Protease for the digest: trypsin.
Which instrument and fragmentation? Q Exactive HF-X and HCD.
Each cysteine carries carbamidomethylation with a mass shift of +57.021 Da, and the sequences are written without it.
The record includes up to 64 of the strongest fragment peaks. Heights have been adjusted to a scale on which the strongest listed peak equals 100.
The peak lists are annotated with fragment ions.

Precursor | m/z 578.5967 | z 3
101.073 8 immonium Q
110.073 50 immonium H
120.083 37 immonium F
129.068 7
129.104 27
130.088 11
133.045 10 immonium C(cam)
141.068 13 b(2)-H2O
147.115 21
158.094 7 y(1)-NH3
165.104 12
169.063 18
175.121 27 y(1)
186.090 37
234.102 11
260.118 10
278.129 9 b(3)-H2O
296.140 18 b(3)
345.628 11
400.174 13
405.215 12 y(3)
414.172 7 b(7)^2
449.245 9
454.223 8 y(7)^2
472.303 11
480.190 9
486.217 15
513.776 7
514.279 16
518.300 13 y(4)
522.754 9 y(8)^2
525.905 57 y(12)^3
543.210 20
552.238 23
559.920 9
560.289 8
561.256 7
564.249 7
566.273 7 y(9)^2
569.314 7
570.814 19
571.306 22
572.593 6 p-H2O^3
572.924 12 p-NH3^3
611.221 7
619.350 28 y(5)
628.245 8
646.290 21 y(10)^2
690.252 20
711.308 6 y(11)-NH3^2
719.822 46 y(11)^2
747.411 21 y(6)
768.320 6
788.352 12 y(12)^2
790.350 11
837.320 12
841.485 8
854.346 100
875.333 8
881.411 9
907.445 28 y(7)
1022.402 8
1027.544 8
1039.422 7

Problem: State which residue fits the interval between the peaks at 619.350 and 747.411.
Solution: gap=128.061; residue=glutamine (Q); residue mass=128.059

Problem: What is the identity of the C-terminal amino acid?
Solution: Arginine [R].

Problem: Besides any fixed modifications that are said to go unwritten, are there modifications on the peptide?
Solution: Modifications to report: none.

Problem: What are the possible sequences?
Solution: GTHFCSHCQTLTER
Match probability: 99%